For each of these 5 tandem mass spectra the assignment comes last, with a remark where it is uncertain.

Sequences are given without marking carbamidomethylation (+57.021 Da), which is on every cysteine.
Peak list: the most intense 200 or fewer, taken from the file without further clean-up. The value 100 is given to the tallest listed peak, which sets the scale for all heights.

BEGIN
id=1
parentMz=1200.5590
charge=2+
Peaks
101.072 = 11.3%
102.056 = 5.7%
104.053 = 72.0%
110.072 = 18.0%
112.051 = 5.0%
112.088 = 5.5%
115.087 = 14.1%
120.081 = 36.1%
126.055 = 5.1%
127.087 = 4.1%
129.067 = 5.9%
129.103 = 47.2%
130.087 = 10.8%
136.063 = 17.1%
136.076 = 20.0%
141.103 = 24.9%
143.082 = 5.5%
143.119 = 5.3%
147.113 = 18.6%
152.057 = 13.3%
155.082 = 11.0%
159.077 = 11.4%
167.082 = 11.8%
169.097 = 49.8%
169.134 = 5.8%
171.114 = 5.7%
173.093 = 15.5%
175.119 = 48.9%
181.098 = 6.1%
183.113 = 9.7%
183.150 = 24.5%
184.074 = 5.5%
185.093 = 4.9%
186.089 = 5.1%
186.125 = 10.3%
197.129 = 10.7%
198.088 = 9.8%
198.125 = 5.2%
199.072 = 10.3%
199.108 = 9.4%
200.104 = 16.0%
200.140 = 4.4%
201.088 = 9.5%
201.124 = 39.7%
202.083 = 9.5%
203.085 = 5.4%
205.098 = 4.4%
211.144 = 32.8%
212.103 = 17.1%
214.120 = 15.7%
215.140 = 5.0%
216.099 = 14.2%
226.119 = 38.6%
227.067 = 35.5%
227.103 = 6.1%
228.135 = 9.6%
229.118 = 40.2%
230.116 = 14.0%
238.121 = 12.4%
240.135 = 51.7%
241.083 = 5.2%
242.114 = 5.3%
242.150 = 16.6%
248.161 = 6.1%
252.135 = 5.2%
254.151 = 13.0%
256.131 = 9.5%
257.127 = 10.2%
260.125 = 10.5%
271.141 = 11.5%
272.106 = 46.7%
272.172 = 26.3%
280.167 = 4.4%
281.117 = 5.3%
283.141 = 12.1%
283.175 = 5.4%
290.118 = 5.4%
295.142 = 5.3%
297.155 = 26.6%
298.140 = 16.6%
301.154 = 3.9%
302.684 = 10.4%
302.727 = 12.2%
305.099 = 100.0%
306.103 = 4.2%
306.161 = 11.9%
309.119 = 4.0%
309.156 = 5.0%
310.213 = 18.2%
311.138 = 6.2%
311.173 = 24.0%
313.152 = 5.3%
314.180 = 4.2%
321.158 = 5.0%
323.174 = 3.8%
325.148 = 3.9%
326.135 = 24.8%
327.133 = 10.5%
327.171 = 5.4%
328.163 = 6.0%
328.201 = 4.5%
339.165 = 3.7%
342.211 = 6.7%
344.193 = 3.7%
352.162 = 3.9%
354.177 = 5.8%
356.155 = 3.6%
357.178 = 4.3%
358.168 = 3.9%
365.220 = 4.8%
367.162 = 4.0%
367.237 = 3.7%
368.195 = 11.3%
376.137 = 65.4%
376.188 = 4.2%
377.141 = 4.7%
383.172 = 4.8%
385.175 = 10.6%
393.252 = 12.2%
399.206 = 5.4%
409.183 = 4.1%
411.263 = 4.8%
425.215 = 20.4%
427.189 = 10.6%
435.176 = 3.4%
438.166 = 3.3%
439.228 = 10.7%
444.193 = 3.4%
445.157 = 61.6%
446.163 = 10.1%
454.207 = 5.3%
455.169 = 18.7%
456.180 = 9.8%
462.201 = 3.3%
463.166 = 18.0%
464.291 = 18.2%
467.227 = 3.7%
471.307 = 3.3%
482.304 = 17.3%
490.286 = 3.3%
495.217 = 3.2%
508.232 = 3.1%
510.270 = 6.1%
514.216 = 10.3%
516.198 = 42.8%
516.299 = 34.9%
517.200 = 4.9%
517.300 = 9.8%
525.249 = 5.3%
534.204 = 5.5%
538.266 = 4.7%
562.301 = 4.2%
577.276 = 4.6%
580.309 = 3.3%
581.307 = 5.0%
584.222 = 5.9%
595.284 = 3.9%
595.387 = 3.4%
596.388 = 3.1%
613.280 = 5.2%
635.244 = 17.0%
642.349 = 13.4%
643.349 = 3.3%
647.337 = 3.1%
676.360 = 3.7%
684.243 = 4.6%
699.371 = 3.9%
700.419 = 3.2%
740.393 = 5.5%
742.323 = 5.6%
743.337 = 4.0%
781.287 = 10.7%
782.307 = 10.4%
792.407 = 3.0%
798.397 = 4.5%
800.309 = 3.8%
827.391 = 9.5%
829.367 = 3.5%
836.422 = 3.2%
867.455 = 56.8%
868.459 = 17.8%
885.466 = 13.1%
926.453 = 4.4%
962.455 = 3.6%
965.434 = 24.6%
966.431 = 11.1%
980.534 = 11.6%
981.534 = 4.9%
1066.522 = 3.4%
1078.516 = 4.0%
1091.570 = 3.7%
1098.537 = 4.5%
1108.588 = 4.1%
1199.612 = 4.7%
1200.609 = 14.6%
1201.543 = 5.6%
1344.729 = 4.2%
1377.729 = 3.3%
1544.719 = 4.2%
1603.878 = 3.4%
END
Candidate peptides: not identified

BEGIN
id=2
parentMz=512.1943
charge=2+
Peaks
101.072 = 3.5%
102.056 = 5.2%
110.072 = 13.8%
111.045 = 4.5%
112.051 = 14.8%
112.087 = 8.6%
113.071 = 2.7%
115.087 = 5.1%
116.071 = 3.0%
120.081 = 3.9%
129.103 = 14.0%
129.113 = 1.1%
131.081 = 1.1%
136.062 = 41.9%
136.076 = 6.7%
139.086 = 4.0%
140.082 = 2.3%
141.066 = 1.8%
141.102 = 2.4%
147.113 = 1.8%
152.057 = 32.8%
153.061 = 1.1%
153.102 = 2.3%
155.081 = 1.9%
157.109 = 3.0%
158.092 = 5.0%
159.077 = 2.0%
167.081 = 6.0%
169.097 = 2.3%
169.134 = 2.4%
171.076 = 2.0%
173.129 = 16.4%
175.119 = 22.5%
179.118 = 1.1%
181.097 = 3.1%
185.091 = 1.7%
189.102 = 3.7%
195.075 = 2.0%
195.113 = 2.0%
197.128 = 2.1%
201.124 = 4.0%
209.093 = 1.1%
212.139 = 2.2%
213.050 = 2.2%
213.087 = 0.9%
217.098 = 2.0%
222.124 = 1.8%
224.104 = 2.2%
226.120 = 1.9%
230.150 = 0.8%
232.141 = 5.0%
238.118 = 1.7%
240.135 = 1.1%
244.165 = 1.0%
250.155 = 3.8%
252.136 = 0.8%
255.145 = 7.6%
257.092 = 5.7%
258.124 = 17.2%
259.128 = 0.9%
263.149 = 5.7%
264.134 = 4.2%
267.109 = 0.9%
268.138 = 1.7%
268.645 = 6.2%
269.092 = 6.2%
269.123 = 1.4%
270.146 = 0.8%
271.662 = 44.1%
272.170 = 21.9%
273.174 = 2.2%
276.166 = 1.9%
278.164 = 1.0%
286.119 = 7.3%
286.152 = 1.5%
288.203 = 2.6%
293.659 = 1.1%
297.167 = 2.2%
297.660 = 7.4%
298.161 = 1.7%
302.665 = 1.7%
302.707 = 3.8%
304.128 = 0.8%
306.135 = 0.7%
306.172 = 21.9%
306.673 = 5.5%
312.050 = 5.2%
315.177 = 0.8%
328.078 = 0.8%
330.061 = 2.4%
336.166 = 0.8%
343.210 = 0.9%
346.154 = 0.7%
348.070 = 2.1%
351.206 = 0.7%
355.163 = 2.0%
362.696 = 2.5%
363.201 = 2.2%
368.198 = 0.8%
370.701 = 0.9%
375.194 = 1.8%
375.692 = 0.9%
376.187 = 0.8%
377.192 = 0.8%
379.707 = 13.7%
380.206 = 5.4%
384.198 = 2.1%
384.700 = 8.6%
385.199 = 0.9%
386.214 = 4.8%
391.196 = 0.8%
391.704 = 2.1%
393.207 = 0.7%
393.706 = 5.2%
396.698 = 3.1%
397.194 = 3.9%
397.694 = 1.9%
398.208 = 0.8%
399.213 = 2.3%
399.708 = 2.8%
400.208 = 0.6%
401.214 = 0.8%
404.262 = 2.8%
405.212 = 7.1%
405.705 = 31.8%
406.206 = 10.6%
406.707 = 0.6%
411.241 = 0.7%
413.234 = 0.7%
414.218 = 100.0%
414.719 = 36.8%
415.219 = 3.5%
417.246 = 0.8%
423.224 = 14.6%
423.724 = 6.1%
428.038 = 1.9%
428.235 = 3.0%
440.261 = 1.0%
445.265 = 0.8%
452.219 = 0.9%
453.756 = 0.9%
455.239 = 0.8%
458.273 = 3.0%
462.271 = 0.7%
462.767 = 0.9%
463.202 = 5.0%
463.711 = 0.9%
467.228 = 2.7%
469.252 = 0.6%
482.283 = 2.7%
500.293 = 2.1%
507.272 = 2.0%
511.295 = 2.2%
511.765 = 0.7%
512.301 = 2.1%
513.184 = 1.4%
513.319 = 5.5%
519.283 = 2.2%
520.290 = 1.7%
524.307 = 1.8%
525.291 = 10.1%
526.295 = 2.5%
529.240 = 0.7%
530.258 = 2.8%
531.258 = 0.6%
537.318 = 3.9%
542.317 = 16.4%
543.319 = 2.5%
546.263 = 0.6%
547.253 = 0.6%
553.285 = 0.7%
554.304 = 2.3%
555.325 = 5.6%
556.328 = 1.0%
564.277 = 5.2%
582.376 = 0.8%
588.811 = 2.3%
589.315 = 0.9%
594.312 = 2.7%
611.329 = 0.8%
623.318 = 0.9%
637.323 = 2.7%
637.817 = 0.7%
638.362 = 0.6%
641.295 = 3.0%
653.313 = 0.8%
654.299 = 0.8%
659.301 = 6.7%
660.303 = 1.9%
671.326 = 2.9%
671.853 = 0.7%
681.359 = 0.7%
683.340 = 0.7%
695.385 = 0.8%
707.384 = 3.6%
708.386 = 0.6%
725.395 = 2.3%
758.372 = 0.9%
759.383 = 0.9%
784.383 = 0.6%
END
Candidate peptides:
#1 S[Phospho]FS[Phospho]PGRGR	80%
What each peak is: y5^2+ = 271.66, y1 = 175.12, y6-H3PO4^2+ = 306.17, y5 = 542.32, y7-H3PO4^2+ = 379.71, y5-NH3 = 525.29, imm R-NH3 = 112.09, y5-NH3^2+ = 263.15, y6-H3PO4^2+ isotope = 306.67, y7-H3PO4^2+ isotope = 380.21, y2 = 232.14, y1-NH3 = 158.09, precursor-H3PO4^2+ = 463.20, imm F = 120.08, y1-H2O = 157.11, y4-NH3 = 428.24, y5-NH3 isotope = 526.30, y5 isotope = 543.32, y6^2+ = 355.16, b2-H3PO4 = 217.10, imm R = 129.11, y4 = 445.27, y6-H2O^2+ = 346.15

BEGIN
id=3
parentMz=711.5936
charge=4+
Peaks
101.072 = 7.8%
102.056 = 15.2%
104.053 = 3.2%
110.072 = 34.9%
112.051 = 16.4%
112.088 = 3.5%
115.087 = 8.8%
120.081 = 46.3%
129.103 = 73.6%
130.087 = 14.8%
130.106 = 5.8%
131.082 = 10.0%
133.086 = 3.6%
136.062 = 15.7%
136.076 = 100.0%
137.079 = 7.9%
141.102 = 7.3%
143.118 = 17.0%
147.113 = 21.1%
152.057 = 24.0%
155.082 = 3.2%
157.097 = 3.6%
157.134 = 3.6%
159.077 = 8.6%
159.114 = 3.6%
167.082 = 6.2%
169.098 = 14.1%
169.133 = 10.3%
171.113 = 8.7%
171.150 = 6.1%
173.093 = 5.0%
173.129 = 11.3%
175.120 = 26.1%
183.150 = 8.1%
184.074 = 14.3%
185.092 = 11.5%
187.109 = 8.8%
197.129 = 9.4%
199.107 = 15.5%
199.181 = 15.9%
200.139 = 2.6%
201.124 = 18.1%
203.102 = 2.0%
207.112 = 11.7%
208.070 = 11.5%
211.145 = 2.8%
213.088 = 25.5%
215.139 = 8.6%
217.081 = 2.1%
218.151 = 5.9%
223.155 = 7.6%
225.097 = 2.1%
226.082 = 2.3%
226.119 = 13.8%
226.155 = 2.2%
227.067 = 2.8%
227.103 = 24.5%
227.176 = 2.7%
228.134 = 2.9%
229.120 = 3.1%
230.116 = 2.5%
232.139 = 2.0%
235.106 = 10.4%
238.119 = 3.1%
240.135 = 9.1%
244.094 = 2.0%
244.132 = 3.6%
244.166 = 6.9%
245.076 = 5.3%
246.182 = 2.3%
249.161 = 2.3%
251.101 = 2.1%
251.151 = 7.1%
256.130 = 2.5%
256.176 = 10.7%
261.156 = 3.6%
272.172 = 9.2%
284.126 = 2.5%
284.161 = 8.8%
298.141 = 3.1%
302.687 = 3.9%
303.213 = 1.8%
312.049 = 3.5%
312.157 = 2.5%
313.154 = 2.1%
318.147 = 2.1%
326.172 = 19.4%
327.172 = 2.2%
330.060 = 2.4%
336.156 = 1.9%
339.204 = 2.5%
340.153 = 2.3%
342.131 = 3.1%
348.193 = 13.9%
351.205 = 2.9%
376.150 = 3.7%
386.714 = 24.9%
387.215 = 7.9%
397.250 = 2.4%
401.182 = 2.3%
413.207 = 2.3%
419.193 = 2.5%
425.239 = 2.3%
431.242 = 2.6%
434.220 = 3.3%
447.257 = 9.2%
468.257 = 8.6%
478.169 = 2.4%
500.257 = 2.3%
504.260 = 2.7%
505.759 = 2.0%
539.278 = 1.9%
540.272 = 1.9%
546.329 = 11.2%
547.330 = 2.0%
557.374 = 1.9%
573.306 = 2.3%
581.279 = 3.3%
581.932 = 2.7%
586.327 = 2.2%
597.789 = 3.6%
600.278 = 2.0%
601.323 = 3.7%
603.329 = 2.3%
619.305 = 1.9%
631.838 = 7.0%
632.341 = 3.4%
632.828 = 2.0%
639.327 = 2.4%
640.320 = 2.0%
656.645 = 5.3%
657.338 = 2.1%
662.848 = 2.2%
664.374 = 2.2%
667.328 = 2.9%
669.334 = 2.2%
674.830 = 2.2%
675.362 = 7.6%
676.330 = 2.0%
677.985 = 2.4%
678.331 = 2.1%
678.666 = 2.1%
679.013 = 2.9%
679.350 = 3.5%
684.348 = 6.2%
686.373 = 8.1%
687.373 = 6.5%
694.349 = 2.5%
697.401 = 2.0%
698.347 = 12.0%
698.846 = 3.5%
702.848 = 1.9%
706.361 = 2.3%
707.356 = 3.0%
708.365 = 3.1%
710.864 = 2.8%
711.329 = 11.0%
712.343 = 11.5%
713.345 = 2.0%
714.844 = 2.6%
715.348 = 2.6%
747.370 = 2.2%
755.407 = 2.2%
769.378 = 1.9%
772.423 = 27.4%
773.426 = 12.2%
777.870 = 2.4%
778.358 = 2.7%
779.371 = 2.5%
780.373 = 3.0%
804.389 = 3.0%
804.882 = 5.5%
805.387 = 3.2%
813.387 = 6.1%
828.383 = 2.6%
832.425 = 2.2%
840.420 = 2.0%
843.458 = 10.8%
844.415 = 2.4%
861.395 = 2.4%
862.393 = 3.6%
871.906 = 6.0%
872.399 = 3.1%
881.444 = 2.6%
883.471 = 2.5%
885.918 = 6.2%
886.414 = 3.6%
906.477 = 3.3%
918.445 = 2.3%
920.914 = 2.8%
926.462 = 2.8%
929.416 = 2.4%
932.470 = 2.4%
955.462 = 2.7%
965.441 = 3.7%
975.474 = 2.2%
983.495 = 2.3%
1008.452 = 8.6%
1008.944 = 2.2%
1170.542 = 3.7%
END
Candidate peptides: unknown

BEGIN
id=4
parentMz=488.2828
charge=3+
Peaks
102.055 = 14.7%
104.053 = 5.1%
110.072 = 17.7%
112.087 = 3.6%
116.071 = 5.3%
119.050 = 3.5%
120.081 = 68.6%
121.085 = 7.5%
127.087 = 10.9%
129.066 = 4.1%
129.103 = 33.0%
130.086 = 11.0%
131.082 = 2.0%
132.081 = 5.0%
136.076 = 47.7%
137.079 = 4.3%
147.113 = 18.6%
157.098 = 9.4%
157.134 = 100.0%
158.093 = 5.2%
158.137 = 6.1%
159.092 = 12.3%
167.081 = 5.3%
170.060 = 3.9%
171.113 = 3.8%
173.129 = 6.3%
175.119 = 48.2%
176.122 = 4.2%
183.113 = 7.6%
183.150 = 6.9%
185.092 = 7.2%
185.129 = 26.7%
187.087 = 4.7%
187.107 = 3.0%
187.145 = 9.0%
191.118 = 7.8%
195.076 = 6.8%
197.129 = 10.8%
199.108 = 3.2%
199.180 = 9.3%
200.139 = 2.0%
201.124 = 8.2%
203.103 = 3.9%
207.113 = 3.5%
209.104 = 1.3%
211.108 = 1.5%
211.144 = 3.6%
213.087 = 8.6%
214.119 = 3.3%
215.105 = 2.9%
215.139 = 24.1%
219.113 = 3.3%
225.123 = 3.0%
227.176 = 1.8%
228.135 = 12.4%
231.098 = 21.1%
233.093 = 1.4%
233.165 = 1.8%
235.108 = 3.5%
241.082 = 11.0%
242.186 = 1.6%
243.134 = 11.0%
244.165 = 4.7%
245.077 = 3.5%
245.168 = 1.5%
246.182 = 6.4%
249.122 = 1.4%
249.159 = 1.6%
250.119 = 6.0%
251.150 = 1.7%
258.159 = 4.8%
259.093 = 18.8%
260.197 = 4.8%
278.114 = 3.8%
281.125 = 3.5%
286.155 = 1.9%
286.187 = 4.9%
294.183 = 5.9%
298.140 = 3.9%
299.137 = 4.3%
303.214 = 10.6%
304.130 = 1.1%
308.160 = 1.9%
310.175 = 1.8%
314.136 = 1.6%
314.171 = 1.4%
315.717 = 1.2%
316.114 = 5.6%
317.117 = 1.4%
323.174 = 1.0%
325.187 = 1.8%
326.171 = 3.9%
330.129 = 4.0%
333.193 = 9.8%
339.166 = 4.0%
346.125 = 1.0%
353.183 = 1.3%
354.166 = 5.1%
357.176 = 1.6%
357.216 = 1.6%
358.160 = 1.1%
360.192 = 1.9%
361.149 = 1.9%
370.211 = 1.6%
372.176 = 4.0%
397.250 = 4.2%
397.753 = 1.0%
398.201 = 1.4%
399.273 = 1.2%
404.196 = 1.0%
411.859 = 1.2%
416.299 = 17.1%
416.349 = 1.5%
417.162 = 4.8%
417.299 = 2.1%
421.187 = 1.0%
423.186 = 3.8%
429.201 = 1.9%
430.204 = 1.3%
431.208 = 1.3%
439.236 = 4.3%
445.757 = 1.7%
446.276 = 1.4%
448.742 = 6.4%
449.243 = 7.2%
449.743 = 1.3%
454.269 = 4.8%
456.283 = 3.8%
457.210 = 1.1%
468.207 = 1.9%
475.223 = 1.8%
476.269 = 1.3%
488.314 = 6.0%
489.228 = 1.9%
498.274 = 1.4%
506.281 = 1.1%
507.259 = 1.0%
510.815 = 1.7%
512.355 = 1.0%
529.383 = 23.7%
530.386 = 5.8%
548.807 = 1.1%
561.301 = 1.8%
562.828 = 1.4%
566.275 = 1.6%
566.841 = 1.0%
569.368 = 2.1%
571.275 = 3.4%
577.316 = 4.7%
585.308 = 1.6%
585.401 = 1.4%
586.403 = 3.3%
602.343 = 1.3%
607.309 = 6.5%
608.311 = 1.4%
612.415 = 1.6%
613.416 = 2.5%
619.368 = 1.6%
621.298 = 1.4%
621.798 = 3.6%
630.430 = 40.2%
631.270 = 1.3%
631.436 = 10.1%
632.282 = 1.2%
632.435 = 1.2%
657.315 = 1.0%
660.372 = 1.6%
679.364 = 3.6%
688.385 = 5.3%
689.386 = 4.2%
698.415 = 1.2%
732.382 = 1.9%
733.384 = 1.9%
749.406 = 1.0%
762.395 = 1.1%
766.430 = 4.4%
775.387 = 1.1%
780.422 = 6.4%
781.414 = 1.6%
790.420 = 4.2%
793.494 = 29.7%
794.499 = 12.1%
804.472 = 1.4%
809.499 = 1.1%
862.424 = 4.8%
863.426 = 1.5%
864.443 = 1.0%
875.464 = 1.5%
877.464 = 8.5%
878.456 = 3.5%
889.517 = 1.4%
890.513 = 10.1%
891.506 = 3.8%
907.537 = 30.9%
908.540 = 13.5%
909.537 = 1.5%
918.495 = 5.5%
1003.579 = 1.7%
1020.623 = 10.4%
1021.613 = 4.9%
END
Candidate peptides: no peptide assigned

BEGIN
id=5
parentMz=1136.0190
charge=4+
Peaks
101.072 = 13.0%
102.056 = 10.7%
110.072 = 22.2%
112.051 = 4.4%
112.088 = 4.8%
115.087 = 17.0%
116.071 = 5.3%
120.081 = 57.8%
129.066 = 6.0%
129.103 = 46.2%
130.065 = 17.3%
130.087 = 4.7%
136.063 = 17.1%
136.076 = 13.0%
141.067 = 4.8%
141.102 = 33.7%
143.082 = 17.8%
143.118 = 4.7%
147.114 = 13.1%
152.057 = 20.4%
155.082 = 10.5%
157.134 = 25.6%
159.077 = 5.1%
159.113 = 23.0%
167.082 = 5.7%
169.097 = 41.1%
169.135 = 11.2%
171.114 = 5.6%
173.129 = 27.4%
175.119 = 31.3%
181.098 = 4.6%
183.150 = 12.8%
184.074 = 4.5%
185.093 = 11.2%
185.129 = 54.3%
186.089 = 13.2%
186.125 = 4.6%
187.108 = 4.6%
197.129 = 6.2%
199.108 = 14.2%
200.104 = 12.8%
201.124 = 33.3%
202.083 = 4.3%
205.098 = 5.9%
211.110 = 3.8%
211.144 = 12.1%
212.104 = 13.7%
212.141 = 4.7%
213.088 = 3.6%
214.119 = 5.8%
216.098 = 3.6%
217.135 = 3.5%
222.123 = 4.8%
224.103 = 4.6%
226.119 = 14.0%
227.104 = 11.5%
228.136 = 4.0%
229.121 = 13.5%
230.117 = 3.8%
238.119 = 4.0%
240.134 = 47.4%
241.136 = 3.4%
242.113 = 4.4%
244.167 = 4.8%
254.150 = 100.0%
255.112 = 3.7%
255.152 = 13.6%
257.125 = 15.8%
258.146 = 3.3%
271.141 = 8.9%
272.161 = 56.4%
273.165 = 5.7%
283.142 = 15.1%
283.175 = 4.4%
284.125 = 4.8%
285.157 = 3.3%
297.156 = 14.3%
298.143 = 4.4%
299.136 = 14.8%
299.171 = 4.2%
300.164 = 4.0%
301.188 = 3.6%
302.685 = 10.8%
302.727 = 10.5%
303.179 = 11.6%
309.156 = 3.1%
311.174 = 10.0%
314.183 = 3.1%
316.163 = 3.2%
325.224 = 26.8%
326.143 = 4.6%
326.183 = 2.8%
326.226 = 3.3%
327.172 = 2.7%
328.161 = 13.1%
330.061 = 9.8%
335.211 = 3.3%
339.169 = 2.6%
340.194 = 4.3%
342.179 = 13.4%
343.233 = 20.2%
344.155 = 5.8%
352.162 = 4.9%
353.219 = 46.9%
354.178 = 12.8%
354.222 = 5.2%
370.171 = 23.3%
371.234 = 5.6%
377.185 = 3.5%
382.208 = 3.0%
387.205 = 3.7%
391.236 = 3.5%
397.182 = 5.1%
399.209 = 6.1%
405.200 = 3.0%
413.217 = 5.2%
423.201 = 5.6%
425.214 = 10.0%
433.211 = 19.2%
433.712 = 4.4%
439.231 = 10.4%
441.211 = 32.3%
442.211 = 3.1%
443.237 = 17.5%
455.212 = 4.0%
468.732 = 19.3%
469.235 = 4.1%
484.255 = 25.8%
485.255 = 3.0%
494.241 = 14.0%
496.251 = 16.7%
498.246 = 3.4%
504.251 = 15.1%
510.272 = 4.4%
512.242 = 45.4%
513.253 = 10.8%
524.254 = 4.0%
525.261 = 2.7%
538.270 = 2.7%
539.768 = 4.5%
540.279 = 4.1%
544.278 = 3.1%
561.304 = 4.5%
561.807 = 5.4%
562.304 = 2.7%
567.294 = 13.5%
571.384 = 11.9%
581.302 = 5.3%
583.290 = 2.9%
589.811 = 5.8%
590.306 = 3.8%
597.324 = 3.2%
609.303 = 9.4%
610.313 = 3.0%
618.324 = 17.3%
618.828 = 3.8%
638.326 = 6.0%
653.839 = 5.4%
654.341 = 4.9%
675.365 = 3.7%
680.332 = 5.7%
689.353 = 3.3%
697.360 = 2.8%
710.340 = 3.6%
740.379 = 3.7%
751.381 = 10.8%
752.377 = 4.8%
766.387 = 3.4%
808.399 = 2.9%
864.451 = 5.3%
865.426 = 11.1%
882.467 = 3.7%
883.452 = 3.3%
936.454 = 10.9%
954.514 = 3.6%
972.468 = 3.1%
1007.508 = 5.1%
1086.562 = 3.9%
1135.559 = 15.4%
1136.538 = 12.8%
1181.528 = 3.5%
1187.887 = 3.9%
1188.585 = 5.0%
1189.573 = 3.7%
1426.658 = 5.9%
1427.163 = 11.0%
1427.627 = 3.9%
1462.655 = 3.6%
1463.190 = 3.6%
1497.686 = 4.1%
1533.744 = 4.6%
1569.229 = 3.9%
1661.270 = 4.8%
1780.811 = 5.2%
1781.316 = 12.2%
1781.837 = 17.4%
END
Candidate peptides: no confident match

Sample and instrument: Species sampled: Neurospora crassa. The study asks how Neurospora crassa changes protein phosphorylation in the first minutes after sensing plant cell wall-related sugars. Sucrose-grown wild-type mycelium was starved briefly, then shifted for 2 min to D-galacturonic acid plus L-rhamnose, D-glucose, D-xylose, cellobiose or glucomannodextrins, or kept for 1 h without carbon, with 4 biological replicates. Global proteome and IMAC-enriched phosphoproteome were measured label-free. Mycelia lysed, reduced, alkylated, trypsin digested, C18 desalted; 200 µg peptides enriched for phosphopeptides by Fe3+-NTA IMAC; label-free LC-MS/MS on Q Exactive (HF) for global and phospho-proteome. Protein cleavage by trypsin.